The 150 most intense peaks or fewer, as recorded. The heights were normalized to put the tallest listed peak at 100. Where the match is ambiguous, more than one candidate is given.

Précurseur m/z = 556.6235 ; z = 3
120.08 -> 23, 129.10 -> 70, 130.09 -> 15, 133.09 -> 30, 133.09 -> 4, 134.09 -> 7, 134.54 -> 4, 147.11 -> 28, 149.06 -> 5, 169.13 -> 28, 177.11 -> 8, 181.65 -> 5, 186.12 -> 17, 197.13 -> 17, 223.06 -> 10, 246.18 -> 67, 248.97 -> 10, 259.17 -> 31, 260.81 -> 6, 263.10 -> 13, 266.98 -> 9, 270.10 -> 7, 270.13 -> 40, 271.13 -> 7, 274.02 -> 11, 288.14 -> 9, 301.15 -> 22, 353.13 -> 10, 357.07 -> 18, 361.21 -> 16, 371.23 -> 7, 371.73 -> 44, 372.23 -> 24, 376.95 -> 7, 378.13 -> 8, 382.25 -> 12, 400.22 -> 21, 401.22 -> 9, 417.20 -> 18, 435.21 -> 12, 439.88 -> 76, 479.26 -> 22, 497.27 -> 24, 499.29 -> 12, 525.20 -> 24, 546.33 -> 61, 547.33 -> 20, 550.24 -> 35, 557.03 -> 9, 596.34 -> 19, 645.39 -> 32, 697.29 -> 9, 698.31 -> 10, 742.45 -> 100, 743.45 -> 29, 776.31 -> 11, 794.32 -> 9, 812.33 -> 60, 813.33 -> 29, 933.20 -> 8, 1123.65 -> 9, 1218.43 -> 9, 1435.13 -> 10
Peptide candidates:
1. KFDFDWSPVGKDVK [very likely, 90%]
Chemical formula: C79H114N18O22
Explained intensity: 50%
Stretches of unproven order: K1-S7, G10-K11
Labelled peaks:
120.08 → Imm-F
129.10 → y1-H2O
130.09 → y1-NH3
147.11 → y1
246.18 → y2
301.15 → int(GKD)
361.21 → y3
371.73 → y7++
372.23 → y7++ 13C
378.13 → int(DFD)
382.25 → int(PVGK)
400.22 → int(VGKD)
401.22 → int(VGKD) 13C
497.27 → int(PVGKD)
525.20 → int(FDFD)
546.33 → y5
547.33 → y5 13C
596.34 → int(PVGKDV)
645.39 → y6
742.45 → y7
743.45 → y7 13C

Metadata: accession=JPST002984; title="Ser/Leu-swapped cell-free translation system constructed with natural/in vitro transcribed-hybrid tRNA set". Protease for the digest: trypsin. Acquisition details: instrument Q Exactive, fragmentation HCD.